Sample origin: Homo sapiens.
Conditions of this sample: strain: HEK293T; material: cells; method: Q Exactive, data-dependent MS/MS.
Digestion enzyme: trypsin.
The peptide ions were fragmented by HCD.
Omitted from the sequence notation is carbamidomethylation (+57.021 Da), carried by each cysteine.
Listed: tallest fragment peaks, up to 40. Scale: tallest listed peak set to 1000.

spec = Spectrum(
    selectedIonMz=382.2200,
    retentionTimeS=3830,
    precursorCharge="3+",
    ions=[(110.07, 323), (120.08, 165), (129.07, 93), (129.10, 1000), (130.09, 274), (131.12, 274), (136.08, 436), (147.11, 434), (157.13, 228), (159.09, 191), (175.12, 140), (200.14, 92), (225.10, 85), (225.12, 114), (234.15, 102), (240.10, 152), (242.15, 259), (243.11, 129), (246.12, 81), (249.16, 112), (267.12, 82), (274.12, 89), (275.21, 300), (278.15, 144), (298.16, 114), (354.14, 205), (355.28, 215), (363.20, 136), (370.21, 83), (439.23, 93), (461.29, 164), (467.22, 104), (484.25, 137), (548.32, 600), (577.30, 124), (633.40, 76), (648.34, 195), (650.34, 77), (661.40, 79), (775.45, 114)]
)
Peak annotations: 147.11 (y1), 275.21 (y2), 461.29 (y3), 548.32 (y4), 661.40 (y5), 775.45 (y6), 242.15 (b2), 370.21 (b3), 484.25 (b4), 129.10 (y1-H2O), 130.09 (y1-NH3), 225.12 (b2-NH3), 467.22 (b4-NH3), 159.09 (Imm-W)
Suggested sequence: LQQNISWKK
ID confidence: confident, 99%
Intensity explained: 49%; Taxon: Homo sapiens; Measured neutral mass: 1143.638 Da